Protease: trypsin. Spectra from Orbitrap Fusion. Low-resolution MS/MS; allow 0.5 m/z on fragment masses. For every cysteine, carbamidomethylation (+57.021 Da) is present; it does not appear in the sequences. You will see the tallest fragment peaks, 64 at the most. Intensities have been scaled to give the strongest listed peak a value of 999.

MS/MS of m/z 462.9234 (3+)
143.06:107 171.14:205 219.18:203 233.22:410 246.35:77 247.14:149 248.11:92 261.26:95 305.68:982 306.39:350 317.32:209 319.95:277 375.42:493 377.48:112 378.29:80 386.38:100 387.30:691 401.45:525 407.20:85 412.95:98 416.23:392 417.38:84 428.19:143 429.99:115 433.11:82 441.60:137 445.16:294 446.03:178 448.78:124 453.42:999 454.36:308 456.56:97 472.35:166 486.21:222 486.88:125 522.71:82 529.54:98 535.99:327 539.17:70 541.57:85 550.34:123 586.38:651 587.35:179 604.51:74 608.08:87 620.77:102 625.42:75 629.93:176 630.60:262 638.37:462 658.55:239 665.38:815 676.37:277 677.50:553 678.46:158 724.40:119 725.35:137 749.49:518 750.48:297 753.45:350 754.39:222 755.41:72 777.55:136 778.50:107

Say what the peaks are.
y6 586.38
b7(2+) 401.45
y7 749.49
y7(2+) 375.42
b6 638.37
y4 416.23
b10(2+) 535.99
y7 isotope 750.48
b6(2+) 319.95
y12(2+) 658.55
b9(2+) 486.21
y3 317.32
y6 isotope 587.35
y11(2+) 629.93
b8(2+) 429.99
b12(2+) 620.77
y5 529.54
y4 isotope 417.38

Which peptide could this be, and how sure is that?
AGCHVIYGLVGLK - 0.99

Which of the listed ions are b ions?
b6, b7, b8, b9, b10 and b12.

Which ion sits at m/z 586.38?
It is y6 at m/z 586.38: the last 6 residues (GLVGLK), charge 1+.

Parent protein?
Polyphosphate kinase (ppk, A0ABT5UNV0), residues 429 to 441.